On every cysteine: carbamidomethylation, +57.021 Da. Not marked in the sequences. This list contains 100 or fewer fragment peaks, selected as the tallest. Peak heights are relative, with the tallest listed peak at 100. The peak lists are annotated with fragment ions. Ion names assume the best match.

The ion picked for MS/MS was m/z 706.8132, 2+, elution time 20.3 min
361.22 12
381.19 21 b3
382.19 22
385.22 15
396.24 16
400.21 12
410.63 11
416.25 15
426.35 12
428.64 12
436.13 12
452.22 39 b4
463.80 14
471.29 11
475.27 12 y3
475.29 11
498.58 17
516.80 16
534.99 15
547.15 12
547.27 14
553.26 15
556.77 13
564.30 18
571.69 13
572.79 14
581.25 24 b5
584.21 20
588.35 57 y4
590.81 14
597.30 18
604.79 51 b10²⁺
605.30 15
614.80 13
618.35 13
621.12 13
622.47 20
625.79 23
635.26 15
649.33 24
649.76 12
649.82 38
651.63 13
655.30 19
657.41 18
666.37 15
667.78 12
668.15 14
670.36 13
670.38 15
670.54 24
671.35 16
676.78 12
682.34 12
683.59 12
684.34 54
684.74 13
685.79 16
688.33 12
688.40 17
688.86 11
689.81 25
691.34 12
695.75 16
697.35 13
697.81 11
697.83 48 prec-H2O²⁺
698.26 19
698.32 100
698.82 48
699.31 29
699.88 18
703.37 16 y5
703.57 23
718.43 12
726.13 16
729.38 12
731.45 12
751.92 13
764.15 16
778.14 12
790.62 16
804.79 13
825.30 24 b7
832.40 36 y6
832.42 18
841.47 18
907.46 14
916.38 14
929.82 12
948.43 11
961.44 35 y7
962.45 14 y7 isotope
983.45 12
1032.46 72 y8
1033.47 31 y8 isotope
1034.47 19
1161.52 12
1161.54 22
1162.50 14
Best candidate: DHQAEEDLRNW
Chance of being right: 0.99
Chemical formula: C59H85N19O22
Calculated monoisotopic mass: 1411.6117 Da
Mass error: +0.1 ppm
Cleavages seen: 7 of 10
Protein: Calponin-3 (CNN3, Q15417)
Position in protein: 25-35
Taxon: Homo sapiens

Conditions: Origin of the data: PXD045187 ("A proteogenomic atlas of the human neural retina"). Origin (species): Homo sapiens. Sample details: material: neural retina; clinical group: healthy (no visual impairment). The protease used was chymotrypsin. Spectra were acquired on timsTOF Pro 2. Fragments were measured at unit resolution, so match them within 0.5 m/z.